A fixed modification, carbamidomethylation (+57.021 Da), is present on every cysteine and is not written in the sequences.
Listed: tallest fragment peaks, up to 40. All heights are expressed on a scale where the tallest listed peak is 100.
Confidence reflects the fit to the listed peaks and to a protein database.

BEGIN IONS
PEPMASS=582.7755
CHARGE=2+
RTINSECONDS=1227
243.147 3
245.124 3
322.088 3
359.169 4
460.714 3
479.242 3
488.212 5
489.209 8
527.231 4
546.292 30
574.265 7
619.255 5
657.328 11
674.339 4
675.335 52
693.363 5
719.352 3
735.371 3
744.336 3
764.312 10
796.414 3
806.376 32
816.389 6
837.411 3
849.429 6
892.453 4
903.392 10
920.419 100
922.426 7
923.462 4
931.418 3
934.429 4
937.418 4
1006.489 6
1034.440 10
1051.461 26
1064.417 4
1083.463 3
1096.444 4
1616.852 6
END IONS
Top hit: IMNMEGLNSR
Match probability: 0.99
Alternative assignments: none found
Mods: none
Explained intensity: 71%
Backbone bonds with an ion: 6 of 9
Source protein: MIF4G domain-containing protein (PDIGIT_LOCUS13472, A0A9W4XYS2)
Neutral mass: 1163.536 Da
Peak annotations: 920.42 [y8], 675.34 [y6], 806.38 [y7], 546.29 [y5], 1051.46 [y9], 657.33 [y6-H2O], 903.39 [b8], 1034.44 [y9-NH3], 574.27 [precursor-NH3++], 619.26 [b5], 359.17 [b3], 245.12 [y2-NH3], 460.71 [y8++]

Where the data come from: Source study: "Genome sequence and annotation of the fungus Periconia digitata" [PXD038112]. The sample material stems from Periconia digitata. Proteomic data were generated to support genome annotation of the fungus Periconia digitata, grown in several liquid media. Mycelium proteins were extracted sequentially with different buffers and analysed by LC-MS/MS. The sample: strain: Y3 (CNCM I-4278); material: mycelium. Digested with trypsin. MS/MS acquired on timsTOF Pro.